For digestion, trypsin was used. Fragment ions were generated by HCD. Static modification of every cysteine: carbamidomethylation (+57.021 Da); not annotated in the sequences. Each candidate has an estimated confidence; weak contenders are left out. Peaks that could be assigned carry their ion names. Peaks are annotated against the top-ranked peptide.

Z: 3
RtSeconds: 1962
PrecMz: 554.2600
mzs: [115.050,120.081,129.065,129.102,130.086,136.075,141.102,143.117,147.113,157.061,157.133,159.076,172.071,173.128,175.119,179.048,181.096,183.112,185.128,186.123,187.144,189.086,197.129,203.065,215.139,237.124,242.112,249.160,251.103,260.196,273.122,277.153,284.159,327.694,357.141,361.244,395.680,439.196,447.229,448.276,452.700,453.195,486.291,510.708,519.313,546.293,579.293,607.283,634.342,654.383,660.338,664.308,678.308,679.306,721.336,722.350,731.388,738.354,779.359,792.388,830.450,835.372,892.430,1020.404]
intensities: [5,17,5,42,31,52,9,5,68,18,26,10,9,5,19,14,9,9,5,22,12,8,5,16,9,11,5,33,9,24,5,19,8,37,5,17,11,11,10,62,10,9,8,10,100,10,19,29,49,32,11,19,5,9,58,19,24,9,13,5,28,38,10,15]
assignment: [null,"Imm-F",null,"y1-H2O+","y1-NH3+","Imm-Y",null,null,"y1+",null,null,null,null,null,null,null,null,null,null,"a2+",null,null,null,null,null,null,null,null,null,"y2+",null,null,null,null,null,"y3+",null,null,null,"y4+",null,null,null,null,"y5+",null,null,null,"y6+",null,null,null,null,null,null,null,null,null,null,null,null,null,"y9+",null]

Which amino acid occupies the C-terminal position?
That is lysine (K).

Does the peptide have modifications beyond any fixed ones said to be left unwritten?
Negative.

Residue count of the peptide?
15 residues.

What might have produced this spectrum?
NVMYFNGNSDASTIK
Confidence in the match: 99%

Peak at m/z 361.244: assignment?
m/z 361.244 represents y3+, namely the last 3 residues (TIK), charge 1+.

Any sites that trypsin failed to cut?
None present.